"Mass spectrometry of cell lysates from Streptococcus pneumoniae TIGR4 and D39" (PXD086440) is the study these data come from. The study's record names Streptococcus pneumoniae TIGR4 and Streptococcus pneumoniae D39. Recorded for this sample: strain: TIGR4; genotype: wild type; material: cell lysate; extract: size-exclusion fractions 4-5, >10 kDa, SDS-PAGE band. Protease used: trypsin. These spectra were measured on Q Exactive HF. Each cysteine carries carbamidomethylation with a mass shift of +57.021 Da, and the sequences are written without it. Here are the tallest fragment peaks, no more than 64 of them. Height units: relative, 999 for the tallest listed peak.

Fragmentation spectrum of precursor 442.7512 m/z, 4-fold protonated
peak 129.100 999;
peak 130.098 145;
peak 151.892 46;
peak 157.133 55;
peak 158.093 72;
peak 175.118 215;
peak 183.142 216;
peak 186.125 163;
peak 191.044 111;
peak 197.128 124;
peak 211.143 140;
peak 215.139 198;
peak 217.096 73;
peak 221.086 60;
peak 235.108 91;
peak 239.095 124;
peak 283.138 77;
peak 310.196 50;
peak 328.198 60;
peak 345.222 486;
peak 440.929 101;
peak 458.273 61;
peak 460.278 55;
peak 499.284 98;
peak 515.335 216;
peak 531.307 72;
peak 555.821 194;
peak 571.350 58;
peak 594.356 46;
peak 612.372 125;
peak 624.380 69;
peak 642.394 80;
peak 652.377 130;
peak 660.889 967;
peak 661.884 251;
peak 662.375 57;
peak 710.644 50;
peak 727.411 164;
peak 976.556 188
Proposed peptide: FDGKPLINRPVADGIR (very likely, 90%)
Modified residues: none
Calculated mass: 1766.9792 Da
Error: -2.0 ppm
Matched intensity: 48%
Bonds covered: 7 of 15
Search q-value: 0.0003
Protein: PTS system, fructose specific IIABC components (SPD_0773, A0A0H2ZN94)
Protein positions: 237-252
Organism: Streptococcus pneumoniae
Observed mass: 1766.976 Da
Residues whose order the peaks leave open: F1-K4, N8-R9, P10-D13, G14-I15
Fragment matches:
mz,ion
660.889,y12²⁺
345.222,y3
175.118,y1
555.821,y10²⁺
727.411,y7
186.125,int GK
211.143,int PL
652.377,y12-NH3²⁺
612.372,y11²⁺
197.128,int PV
440.929,y12³⁺
499.284,y9²⁺
235.108,a2
158.093,y1-NH3
328.198,y3-NH3